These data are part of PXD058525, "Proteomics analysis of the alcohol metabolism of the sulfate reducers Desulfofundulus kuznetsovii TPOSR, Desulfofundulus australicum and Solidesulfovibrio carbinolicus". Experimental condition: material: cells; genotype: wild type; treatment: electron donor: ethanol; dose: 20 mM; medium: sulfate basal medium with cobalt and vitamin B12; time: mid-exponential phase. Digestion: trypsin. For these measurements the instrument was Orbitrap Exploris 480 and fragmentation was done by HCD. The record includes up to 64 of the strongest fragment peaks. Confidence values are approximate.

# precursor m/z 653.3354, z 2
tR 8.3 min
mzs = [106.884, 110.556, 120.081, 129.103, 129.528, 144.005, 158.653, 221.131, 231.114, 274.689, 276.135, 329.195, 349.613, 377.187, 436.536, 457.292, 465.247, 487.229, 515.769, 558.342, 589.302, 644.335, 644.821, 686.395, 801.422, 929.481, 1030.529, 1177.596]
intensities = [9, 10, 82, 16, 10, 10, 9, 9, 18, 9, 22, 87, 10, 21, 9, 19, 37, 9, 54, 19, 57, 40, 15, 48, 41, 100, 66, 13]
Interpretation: GAFTGADQTKPGR
Est. probability: 99%
Formula: C55H88N18O19
Theoretical neutral mass: 1304.6473 Da
Share of listed intensity explained: 86%
Source protein: Sigma-54-dependent Fis family transcriptional regulator (C3Y92_12255, A0A4P6HLD4)
Position in protein: 273-285
Precursor neutral mass: 1304.656 Da
Explained peaks: {"F immonium": 120.081, "b3+": 276.135, "y3+": 329.195, "b4+": 377.187, "y4+": 457.292, "y9++": 465.247, "b6-H2O+": 487.229, "y10++": 515.769, "y5+": 558.342, "y11++": 589.302, "precursor-H2O++": 644.335, "precursor-NH3++": 644.821, "y6+": 686.395, "y7+": 801.422, "y9+": 929.481, "y10+": 1030.529, "y11+": 1177.596}